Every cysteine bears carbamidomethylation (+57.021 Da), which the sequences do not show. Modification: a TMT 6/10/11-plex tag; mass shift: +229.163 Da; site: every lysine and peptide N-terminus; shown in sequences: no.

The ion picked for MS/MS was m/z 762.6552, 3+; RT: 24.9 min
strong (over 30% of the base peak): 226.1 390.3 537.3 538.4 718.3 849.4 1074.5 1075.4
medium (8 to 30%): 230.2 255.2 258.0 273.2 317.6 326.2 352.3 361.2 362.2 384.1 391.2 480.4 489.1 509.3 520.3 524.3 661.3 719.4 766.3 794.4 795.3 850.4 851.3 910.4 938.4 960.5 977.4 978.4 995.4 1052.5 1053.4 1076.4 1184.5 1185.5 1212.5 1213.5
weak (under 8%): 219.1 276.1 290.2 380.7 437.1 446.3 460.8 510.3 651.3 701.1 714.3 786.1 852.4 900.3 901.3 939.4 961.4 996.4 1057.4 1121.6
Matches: {"CFPCGSGGCPQMGHYADR": "secure"}
Modifications: only the fixed ones
Molecular formula: C91[13C]4H141N28[15N]O29S4
Intensity explained: 65%
Bond coverage: 14 of 17
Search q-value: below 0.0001
Source protein: Pancreatic triacylglycerol lipase (Pnlip, Q6P8U6)
Observed mass: 2284.944 Da
Order not fixed by the main ion series: P3-C4, G5-S6, D17-R18
Fragment ions: 290.2 is y2 | 361.2 is y3 | 524.3 is y4 | 661.3 is y5 | 718.3 is y6 | 849.4 is y7 | 977.4 is y8 | 1074.5 is y9 | 390.3 is b1 | 537.3 is b2 | 794.4 is b4 | 938.4 is b6 | 995.4 is b7 | 1052.5 is b8 | 1212.5 is b9 | 273.2 is y2-NH3 | 960.5 is y8-NH3 | 1057.4 is y9-NH3 | 362.2 is a1 | 509.3 is a2 | 910.4 is a6 | 391.2 is b1 iso1 | 538.4 is b2 iso1 | 850.4 is y7 iso1 | 939.4 is b6 iso1 | 961.4 is y8-NH3 iso1 | 978.4 is y8 iso1 | 996.4 is b7 iso1 | 1053.4 is b8 iso1 | 1075.4 is y9 iso1 | 1213.5 is b9 iso1

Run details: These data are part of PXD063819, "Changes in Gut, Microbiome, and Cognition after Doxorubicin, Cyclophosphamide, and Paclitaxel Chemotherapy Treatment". The material is from Mus musculus. The protease used was trypsin. Tandem mass spectra were obtained on Orbitrap Eclipse. Fragment m/z values are accurate only to about 0.5.